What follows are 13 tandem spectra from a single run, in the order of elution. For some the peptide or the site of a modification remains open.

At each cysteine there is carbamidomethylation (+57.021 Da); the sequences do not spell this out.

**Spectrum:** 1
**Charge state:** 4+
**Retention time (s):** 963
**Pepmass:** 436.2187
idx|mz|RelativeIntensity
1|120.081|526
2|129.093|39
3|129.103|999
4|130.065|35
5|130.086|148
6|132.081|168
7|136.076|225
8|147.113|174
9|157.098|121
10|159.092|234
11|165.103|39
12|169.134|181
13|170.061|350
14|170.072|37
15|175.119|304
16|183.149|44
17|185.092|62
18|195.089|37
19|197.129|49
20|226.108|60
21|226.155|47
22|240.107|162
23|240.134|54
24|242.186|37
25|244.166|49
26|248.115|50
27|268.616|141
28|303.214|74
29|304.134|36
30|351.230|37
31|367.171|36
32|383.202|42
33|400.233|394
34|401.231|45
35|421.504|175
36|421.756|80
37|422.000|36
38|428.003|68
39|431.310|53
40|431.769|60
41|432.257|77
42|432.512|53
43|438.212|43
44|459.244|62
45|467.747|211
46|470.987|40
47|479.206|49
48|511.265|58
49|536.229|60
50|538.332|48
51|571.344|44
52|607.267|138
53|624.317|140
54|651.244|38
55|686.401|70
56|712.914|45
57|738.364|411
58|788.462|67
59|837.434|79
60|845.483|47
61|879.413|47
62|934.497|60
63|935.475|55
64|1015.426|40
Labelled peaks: 175.12 is y1 | 400.23 is y3 | 624.32 is y5 | 738.36 is y6 | 837.43 is y7 | 934.50 is y8 | 467.75 is y8^2 | 511.27 is y9^2 | 383.20 is y3-NH3 | 367.17 is internal ATHG | 438.21 is internal VNSH | 159.09 is immonium W
Possible sequences: {"WATHGAPSPVNSHPQR": 0.90}
Precursor error: +0.7 ppm
Intensity explained: 27%
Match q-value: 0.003

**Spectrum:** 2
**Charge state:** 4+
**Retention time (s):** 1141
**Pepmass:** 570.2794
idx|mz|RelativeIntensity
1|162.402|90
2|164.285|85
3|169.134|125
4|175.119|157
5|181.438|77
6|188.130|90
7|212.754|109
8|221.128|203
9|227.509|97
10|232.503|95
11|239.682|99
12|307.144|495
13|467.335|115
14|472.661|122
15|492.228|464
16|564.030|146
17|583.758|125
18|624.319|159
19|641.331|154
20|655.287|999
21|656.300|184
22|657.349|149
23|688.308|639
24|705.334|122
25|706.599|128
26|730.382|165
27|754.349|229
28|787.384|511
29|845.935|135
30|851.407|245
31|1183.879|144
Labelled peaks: 307.14 is y2 | 492.23 is y4 | 655.29 is y5 | 754.35 is y6 | 851.41 is y7 | 688.31 is b6 | 787.38 is b7
Possible sequences: {"NAKDCVVPKAENTPVYGQCK": 0.90}
Precursor error: +0.1 ppm
Intensity explained: 54%
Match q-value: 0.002

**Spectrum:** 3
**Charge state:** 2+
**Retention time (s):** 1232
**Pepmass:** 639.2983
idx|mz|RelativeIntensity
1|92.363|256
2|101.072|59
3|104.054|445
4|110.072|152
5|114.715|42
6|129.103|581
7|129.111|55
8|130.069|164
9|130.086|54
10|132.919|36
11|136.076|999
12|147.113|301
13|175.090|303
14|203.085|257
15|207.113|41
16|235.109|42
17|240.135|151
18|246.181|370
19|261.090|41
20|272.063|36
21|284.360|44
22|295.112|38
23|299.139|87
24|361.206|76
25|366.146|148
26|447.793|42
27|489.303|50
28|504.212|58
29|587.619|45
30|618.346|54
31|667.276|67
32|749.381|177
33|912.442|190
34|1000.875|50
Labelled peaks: 147.11 is y1 | 246.18 is y2 | 361.21 is y3 | 489.30 is y4 | 618.35 is y5 | 749.38 is y6 | 912.44 is y7 | 203.09 is b2 | 366.15 is b3 | 129.10 is y1-H2O | 130.09 is y1-NH3 | 175.09 is a2 | 207.11 is internal AY-CO | 235.11 is internal AY | 261.09 is internal ME | 295.11 is internal YM | 504.21 is internal MEKD | 104.05 is immonium M | 136.08 is immonium Y
Possible sequences: {"MAYYMEKDVK": 0.99}
Precursor error: -0.9 ppm
Intensity explained: 77%
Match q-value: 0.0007

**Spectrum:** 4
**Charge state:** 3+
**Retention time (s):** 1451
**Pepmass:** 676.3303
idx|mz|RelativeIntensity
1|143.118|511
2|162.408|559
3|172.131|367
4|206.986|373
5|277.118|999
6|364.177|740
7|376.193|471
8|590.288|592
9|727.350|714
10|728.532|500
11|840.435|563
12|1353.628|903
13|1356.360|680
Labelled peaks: 590.29 is y5 | 727.35 is y6 | 364.18 is y6^2 | 840.44 is y7 | 1353.63 is y12 | 143.12 is a2 | 277.12 is internal FE
Possible sequences: {"AVFEVKPGDEDIHTANER": 0.60}

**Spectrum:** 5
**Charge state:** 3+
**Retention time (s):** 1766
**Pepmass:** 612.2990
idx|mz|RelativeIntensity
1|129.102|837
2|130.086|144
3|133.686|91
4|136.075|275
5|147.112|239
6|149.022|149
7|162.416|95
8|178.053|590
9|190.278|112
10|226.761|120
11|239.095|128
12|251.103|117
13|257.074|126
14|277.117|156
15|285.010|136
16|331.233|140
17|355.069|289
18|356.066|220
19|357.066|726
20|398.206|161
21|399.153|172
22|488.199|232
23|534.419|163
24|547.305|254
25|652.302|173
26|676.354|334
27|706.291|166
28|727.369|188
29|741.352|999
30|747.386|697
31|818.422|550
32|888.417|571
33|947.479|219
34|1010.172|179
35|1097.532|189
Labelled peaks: 147.11 is y1 | 331.23 is y3 | 547.31 is y5 | 676.35 is y6 | 747.39 is y7 | 818.42 is y8 | 398.21 is b4 | 741.35 is b8 | 888.42 is b9 | 129.10 is y1-H2O | 130.09 is y1-NH3 | 652.30 is b7-H2O | 277.12 is internal FE
Possible sequences: {"KGPDGQSAFEAAETDAIK": 0.99}
Precursor error: +0.4 ppm
Intensity explained: 53%
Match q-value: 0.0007

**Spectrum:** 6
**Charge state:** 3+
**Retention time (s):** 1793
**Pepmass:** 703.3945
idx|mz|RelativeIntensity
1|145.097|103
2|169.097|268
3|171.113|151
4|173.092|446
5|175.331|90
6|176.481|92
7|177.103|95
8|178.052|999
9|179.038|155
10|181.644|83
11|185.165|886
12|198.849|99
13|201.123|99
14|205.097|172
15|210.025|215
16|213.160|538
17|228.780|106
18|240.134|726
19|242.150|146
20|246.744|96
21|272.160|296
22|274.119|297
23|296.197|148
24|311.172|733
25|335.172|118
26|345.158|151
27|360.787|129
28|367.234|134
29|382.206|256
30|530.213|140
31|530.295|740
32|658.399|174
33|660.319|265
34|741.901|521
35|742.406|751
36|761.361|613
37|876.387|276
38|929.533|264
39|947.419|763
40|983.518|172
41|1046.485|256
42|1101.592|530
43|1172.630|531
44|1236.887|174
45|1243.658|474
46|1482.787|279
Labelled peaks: 530.30 is y5 | 929.53 is y9 | 1101.59 is y11 | 1172.63 is y12 | 1243.66 is y13 | 1482.79 is y16 | 741.90 is y16^2 | 213.16 is b2 | 296.20 is b3-H2O | 367.23 is b4-H2O | 185.17 is a2 | 240.13 is internal AAP | 242.15 is internal AVA | 272.16 is internal VTA | 311.17 is internal AAPA | 382.21 is internal PAAAA | 742.41 is y16^2+i
Possible sequences: {"LVTAVAAPAAAAGDASLKGPQTK": 0.90}
Precursor error: -1.0 ppm
Intensity explained: 54%
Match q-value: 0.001

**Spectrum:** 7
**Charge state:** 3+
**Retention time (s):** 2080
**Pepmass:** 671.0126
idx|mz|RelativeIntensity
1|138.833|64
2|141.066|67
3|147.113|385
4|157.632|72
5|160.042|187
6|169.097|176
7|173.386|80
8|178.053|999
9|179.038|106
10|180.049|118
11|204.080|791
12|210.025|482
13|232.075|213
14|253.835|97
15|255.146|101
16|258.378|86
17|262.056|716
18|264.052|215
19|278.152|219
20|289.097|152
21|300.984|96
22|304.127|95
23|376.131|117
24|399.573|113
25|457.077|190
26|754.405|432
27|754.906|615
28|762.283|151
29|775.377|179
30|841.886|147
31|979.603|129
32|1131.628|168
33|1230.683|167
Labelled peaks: 147.11 is y1 | 278.15 is y2 | 754.41 is y13^2 | 232.08 is b2 | 289.10 is b3 | 376.13 is b4 | 775.38 is b14^2 | 204.08 is a2 | 754.91 is y13^2+i
Possible sequences: {"CAGSKPAFFAERLNLAMK": 0.90}
Precursor error: -1.0 ppm
Intensity explained: 39%
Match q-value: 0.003

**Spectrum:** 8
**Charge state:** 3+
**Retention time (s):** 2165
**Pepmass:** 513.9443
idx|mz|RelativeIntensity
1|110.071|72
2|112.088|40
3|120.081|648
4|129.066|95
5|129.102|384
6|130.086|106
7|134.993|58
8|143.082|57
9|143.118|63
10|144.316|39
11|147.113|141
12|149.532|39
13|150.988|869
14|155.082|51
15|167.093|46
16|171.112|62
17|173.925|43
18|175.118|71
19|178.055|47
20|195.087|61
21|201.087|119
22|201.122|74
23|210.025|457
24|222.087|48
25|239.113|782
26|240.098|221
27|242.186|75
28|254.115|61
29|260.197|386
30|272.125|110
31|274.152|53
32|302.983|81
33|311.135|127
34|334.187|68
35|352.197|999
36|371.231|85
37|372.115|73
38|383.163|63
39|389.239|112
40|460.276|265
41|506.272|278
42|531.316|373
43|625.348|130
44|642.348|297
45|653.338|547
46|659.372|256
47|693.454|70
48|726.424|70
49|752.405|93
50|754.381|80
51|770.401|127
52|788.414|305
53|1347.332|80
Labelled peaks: 147.11 is y1 | 260.20 is y2 | 389.24 is y3 | 460.28 is y4 | 531.32 is y5 | 659.37 is y6 | 788.41 is y7 | 239.11 is b2 | 352.20 is b3 | 506.27 is b5 | 653.34 is b6 | 752.41 is b7 | 129.10 is y1-H2O | 130.09 is y1-NH3 | 242.19 is y2-H2O | 371.23 is y3-H2O | 642.35 is y6-NH3 | 770.40 is y7-H2O | 334.19 is b3-H2O | 625.35 is a6 | 143.08 is internal AA | 155.08 is internal PG | 201.09 is internal AE | 254.12 is internal AAE-H2O | 272.13 is internal AAE | 110.07 is immonium H | 120.08 is immonium F
Possible sequences: {"THLPGFVEQAAELK": 0.99}
Precursor error: +1.2 ppm
Intensity explained: 70%
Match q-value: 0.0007

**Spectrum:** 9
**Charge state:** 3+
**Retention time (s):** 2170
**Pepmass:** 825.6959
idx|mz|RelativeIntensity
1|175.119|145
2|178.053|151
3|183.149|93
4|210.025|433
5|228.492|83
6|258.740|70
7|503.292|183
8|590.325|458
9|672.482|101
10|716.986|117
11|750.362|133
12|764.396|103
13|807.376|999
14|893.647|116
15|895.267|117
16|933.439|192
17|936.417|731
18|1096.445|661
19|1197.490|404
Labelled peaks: 175.12 is y1 | 503.29 is y5 | 590.33 is y6 | 750.36 is y7 | 807.38 is y8 | 936.42 is y9 | 1096.45 is y10 | 1197.49 is y11 | 933.44 is b7
Possible sequences: {"(+42.01)-TTKHEFFVDMTCEGCSGAVTR": 0.90}
Precursor error: -0.2 ppm
Intensity explained: 74%
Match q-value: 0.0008

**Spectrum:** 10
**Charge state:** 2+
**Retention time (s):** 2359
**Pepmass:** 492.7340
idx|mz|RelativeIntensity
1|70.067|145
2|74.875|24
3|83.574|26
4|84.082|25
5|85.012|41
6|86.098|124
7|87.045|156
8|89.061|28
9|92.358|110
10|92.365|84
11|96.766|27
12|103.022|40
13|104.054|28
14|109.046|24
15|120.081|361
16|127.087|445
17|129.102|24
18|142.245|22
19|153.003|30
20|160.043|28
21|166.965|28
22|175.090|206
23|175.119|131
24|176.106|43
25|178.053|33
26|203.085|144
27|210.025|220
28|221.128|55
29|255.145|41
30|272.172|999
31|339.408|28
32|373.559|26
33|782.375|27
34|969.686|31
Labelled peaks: 175.12 is y1 | 272.17 is y2 | 782.38 is y6 | 203.09 is b2 | 255.15 is y2-NH3 | 175.09 is a2 | 70.07 is immonium P | 104.05 is immonium M | 120.08 is immonium F
Possible sequences: {"AMFTFDPR": 0.85}
Precursor error: -0.0 ppm
Intensity explained: 55%
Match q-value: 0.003

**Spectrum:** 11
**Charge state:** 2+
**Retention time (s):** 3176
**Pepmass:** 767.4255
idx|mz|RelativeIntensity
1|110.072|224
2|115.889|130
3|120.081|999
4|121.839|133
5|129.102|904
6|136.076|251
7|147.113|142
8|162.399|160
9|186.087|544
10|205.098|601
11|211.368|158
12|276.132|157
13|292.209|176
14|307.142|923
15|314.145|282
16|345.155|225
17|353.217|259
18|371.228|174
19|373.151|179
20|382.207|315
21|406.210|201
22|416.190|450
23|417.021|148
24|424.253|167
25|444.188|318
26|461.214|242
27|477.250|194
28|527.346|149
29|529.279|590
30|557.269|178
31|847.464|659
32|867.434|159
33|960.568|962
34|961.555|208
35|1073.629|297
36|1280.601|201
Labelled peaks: 147.11 is y1 | 307.14 is y2 | 406.21 is y3 | 477.25 is y4 | 847.46 is y8 | 960.57 is y9 | 1073.63 is y10 | 205.10 is b2 | 276.13 is b3 | 461.21 is b5 | 129.10 is y1-H2O | 373.15 is b4-NH3 | 444.19 is b5-NH3 | 557.27 is b6-NH3 | 186.09 is internal AN | 314.15 is internal GANA | 371.23 is internal LGIS | 120.08 is immonium F
Possible sequences: {"FGANAILGISLAVCK": 0.99}
Precursor error: -1.3 ppm
Intensity explained: 66%
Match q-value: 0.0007

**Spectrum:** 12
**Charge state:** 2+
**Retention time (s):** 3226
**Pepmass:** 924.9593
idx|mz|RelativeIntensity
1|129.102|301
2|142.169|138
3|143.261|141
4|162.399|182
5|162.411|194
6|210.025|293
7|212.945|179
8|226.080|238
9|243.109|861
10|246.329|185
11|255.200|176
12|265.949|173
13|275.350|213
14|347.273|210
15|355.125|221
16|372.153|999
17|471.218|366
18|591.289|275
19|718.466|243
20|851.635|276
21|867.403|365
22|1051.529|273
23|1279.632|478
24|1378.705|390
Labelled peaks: 591.29 is y5 | 867.40 is y7 | 1051.53 is y9 | 1279.63 is y11 | 1378.71 is y12 | 243.11 is b2 | 372.15 is b3 | 471.22 is b4 | 129.10 is y1-H2O | 226.08 is b2-NH3 | 355.13 is b3-NH3
Possible sequences: {"NQEVVVEALEFGNSWK": 0.90}
Precursor error: -0.7 ppm
Intensity explained: 65%
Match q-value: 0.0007

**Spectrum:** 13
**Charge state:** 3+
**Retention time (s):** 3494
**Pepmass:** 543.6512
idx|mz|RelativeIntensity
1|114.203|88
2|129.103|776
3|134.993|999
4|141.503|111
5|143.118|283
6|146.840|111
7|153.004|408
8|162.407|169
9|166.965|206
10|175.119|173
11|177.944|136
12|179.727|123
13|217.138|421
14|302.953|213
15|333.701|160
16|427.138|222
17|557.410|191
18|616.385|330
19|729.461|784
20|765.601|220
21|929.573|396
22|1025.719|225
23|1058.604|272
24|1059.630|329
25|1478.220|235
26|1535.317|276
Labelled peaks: 175.12 is y1 | 616.39 is y5 | 729.46 is y6 | 929.57 is y8 | 1058.60 is y9 | 129.10 is a2
Possible sequences: {"GVMLAVETVIAELKR": 0.90}
Precursor error: -0.8 ppm
Intensity explained: 35%
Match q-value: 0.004

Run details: organism=Salmo salar. The study tested how diets with graded levels of black soldier fly larvae meal or paste, replacing part of the protein of a fishmeal and plant protein control diet, affect gut health, immune response and the skin mucus proteome of pre-smolt Atlantic salmon. Seven diets (two controls, three larvae meal levels, two larvae paste levels) were fed to triplicate tanks for seven weeks, and skin mucus from three fish per diet was analysed by label-free proteomics. The protease used was trypsin. Instrument = Q Exactive; fragmentation = HCD.